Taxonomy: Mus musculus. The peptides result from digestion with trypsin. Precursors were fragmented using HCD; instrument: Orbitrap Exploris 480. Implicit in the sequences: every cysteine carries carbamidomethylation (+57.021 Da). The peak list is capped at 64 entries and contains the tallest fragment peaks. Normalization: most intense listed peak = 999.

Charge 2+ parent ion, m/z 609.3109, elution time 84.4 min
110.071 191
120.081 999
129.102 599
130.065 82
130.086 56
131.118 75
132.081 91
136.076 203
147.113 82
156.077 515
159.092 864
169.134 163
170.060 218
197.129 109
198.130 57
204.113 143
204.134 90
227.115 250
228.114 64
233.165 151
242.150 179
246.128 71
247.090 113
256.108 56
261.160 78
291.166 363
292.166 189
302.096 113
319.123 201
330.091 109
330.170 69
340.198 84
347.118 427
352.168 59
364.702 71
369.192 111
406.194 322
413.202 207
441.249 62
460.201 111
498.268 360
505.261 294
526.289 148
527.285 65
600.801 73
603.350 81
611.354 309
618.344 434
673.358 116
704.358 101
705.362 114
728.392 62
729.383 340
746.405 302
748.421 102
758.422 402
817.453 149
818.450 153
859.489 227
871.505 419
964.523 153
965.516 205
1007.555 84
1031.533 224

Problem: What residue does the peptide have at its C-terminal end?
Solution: H, histidine.

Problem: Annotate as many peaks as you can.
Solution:
110.071 H immonium
120.081 F immonium
156.077 y(1)
159.092 W immonium
227.115 y(2)
233.165 int LF-CO
261.160 int LF
319.123 a(2)
340.198 y(3)
347.118 b(2)
441.249 y(4)
460.201 b(3)
498.268 y(5)
600.801 precursor-NH3^2
611.354 y(6)
758.422 y(7)
871.505 y(8)
1031.533 y(9)

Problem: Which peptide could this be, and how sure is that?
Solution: WCLFLGTLAH [0.99]

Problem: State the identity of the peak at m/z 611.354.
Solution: The peak at m/z 611.354 belongs to y(6), i.e. the last 6 residues (LGTLAH), charge 1+.

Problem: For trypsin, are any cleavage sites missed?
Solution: Zero missed sites.

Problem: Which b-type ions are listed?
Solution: b2 and b3.